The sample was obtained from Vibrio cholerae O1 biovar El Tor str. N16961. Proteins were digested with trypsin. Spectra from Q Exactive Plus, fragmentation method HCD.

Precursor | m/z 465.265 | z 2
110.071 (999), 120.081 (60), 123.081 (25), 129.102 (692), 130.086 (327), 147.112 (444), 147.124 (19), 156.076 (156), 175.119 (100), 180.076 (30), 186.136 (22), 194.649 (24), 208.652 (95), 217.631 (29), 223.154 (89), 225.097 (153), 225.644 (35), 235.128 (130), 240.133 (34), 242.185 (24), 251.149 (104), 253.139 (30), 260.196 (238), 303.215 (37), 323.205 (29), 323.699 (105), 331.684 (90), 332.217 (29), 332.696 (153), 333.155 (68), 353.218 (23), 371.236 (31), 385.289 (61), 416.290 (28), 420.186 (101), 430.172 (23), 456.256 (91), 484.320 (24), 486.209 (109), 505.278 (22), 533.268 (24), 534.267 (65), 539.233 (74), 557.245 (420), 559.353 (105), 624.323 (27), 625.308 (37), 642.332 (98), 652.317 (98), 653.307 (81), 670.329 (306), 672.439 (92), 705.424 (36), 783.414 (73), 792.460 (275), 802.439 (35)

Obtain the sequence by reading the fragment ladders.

The precursor is at m/z 465.265, its charge is 2+, and its neutral mass is 928.515 Da.

From the C-terminus, the y series, with water plus one proton (19.018) as its origin:
y1 147.112: +128.094 = K
y2 260.196: +113.084 = L/I
y? 705.424: +445.228 = residues not identified by this step
y? 792.460: +87.036 = S
Spacing between the final y ion and MH+: 137.06 = H

b series, read from the N-terminus, starting from a proton (1.007):
b2 225.097: +224.090 = a gap that fits H + S (order open)
b4 486.209: +261.112 = a gap that fits F + N (order open)
b5 557.245: +71.036 = A
b6 670.329: +113.084 = L/I
b7 783.414: +113.085 = L/I
What is left from the last b ion to MH+ less water: 128.10 = K

So far the sequence reads HS<261.112>ALLK, with masses in place of the unread parts. L = Leu or Ile.

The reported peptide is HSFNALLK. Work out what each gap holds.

261.112 = FN (calculated 261.111)
Whole peptide: calculated 928.513 Da, measured 928.515.

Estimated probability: 0.99
Peaks accounted for: y1 = 147.11, y2 = 260.20, y6 = 705.42, y6(2+) = 353.22, y7 = 792.46, b2 = 225.10, b4 = 486.21, b5 = 557.25, b6 = 670.33, b7 = 783.41, y1-H2O = 129.10, y1-NH3 = 130.09, y2-H2O = 242.19, b5-H2O = 539.23, b6-H2O = 652.32, b6-NH3 = 653.31, a6 = 642.33, precursor-H2O(2+) = 456.26, internal FNA = 333.16, internal SFNA = 420.19, immonium H = 110.07, immonium F = 120.08